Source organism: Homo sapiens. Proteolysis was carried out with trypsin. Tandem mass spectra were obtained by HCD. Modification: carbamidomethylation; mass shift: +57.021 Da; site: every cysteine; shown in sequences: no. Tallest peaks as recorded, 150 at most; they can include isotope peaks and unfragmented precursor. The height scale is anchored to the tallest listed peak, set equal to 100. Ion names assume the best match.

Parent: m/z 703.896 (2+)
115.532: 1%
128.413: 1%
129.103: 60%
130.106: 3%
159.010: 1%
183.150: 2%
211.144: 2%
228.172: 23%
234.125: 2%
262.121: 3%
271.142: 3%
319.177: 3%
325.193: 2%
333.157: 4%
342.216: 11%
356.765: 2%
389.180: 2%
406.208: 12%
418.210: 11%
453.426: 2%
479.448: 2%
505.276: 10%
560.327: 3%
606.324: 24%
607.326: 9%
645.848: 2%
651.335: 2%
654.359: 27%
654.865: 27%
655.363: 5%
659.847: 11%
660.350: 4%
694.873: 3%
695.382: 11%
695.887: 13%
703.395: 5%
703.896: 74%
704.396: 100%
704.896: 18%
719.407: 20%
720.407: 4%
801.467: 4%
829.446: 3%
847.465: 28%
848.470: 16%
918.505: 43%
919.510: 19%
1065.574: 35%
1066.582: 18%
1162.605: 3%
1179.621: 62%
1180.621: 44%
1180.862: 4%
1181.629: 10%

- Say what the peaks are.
  319.177 y3, 406.208 y4, 505.276 y5, 606.324 y6, 719.407 y7, 847.465 y8, 918.505 y9, 1065.574 y10, 1179.621 y11, 654.359 y12 2+, 228.172 b2, 342.216 b3, 560.327 b5, 801.467 b7, 389.180 y4-NH3, 1162.605 y11-NH3, 645.848 y12-NH3 2+, 211.144 b2-NH3, 325.193 b3-NH3, 695.382 parent-NH3 2+, 703.896 parent 2+, 234.125 int(NF-CO), 262.121 int(NF), 333.157 int(NFA), 607.326 y6 isotope, 654.865 y12 2+ isotope, 655.363 y12 2+ 2nd isotope, 695.887 parent-NH3 2+ isotope, 704.396 parent 2+ isotope, 704.896 parent 2+ 2nd isotope, 720.407 y7 isotope, 848.470 y8 isotope, 919.510 y9 isotope, 1066.582 y10 isotope, 1180.621 y11 isotope, 1181.629 y11 2nd isotope

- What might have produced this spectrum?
  1. VKNFAQLTVSGSR, confident